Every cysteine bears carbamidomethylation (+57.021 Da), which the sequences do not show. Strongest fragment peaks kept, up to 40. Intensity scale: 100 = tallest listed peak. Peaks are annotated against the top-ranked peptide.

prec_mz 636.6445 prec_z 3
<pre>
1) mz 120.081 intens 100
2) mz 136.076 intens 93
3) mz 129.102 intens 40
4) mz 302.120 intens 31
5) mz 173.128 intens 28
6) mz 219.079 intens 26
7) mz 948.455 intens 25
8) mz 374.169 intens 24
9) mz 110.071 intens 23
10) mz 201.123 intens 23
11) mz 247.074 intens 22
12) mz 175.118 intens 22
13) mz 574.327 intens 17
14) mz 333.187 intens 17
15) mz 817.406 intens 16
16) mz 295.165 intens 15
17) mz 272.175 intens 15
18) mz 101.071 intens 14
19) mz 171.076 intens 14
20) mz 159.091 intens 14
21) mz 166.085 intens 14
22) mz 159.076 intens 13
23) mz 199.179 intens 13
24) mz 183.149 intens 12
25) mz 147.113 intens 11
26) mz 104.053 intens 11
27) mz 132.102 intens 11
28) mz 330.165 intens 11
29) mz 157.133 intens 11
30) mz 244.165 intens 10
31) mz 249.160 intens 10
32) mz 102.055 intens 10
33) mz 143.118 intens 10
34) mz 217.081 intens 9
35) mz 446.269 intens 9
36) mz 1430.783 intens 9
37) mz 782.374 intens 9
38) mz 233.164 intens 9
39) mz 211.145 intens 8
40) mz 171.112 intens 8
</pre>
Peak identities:
y1+ 175.12
y3+ 333.19
y4+ 446.27
y5+ 574.33
y7+ 817.41
y8+ 948.46
b2+ 247.07
a2+ 219.08
internal-LSE 330.17
immonium Q 101.07
immonium E 102.06
immonium M 104.05
Putative peptide: DMLSELSAIMNEQITGR
Reliability: fairly confident, 90%
Alternative assignments: none
PTMs: none | Error: -0.6 ppm | Bonds covered: 7 of 16 | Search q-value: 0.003 | Protein match: Dedicator of cytokinesis protein 10 (Dock10, Q8BZN6) | Location: 2136-2152 | Protein's organism: Mus musculus

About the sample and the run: Organism(s): Mus musculus. Sample conditions: genotype: wild type; material: spleen; extract: integral membrane fraction (carbonate-extracted); time: adult. Digested with trypsin.